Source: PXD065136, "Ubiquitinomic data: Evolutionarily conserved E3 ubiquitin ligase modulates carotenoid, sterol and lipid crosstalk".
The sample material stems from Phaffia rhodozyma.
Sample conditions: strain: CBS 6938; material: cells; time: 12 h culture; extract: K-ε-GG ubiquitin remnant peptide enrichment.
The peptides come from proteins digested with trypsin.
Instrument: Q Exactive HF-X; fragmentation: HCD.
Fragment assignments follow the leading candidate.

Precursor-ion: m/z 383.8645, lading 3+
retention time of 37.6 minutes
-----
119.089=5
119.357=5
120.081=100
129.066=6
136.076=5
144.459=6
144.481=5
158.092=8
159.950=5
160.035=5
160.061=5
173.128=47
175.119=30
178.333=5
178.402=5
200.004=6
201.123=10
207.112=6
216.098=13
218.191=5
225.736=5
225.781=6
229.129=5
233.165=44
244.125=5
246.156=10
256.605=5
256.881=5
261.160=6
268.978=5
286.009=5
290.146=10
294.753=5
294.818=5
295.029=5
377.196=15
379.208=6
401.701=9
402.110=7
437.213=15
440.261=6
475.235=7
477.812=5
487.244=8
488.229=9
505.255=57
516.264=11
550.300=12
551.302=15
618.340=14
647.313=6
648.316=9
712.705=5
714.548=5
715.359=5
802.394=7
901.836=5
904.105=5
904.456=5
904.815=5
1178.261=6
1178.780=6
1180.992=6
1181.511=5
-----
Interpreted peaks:
175.12 y1 +R
379.21 y3 +GF
516.26 y4 +H
715.36 y6 +AQ
802.39 y7 +S
401.70 y7^2
475.24 y8^2 +F
201.12 b2 +TV
158.09 y1-17
173.13 a2
120.08 immonium F
Proposed peptide: TVFSAQHGFR
ID confidence: 99%
Error: -0.9 ppm | Explained intensity: 35% | Backbone bonds with an ion: 6 of 9 | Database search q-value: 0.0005 | Species: Phaffia rhodozyma | Residues whose order the peaks leave open: T1-V2, A5-Q6, G8-F9